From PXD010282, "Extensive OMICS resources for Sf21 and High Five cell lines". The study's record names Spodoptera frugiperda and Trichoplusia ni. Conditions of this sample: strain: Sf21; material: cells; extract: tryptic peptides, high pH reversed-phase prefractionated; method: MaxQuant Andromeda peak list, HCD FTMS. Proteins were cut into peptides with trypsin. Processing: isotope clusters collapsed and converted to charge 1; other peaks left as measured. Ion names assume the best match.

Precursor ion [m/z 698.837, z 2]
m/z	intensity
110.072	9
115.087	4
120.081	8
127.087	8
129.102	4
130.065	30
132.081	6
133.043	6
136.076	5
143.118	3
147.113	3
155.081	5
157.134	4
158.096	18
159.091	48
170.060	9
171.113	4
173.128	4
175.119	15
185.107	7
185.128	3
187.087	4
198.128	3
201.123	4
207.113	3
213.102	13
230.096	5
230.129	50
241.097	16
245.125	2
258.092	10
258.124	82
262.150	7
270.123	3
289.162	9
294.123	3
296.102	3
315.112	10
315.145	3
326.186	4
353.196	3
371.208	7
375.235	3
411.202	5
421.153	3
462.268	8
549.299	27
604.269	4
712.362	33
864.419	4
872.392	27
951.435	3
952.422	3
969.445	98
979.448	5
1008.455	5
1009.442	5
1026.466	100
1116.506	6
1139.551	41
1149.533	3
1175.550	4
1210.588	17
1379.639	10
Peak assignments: 127.087 (internal GP-CO); 133.043 (imm. C(cam)); 136.076 (imm. Y); 143.118 (internal LG-CO); 155.081 (internal GP); 157.134 (internal AL-CO); 159.091 (imm. W); 171.113 (internal LG); 173.128 (internal SL-CO); 175.119 (y1); 185.128 (internal AL); 201.123 (internal SL); 230.096 (internal PC(cam)-CO); 230.129 (a2); 245.125 (y2-NH3); 258.092 (internal PC(cam)); 258.124 (b2); 262.150 (y2); 315.112 (internal GPC(cam)); 353.196 (b3-H2O); 371.208 (b3); 375.235 (y3); 421.153 (internal PC(cam)Y); 462.268 (y4); 549.299 (y5); 712.362 (y6); 872.392 (y7); 951.435 (y8-H2O); 952.422 (y8-NH3); 969.445 (y8); 1008.455 (y9-H2O); 1009.442 (y9-NH3); 1026.466 (y9); 1139.551 (y10); 1210.588 (y11)
Likeliest peptide: WALGPC(cam)YSSLSR (very high)
Calculated monoisotopic mass: 1395.6605 Da; Backbone bonds with an ion: 11 of 11